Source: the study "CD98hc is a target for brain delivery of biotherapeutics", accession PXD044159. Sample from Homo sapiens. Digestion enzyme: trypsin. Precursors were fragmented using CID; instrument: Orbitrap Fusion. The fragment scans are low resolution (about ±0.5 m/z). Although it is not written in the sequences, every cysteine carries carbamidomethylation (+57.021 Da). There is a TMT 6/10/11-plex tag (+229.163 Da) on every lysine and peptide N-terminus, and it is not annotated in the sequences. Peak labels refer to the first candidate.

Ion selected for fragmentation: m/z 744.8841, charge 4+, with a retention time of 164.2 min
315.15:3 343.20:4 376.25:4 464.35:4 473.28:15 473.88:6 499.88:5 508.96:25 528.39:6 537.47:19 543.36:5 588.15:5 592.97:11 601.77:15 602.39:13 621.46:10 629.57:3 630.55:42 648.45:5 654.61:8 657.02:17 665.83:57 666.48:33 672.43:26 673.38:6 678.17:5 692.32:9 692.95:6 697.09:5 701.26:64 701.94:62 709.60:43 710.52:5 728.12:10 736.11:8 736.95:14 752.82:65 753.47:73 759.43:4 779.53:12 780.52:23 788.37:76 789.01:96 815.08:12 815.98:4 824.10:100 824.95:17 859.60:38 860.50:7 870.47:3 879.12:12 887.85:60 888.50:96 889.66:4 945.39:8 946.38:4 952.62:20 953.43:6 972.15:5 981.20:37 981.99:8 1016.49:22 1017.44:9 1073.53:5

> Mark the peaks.
- 709.60: y12^2+
- 752.82: y13^2+ +S
- 788.37: y14^2+ +A
- 824.10: y15^2+ +A
- 859.60: y16^2+ +A
- 887.85: y17^2+ +G
- 952.62: y18^2+ +E
- 981.20: y19^2+ +G
- 343.20: b1 +L
- 543.36: b3 +SL
- 672.43: b4 +E
- 759.43: b5 +S
- 888.50: b6 +E
- 945.39: b7 +G
- 508.96: b8^2+ +A
- 1073.53: b9 +G
- 537.47: b9^2+
- 601.77: b10^2+ +E
- 701.26: b13^2+ +GAA
- 736.95: b14^2+ +A
- 780.52: b15^2+ +S
- 779.53: y14-18^2+
- 815.08: y15-18^2+
- 870.47: b6-18
- 692.32: b13-18^2+
- 728.12: b14-18^2+
- 879.12: y17-18^2+ or y26^3+
- 1016.49: b8 or y20^2+
- 673.38: b4 isotope
- 889.66: b6 isotope
- 946.38: b7 isotope

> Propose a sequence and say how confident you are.
LSLESEGAGEGAAASPELSALEEAFRR
Match confidence: almost certain, 99%
Alternative assignments: -

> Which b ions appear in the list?
b1, b3, b4, b5, b6, b7, b8, b9, b10, b13, b14 and b15.

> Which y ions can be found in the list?
y12, y13, y14, y15, y16, y17, y18 and y19.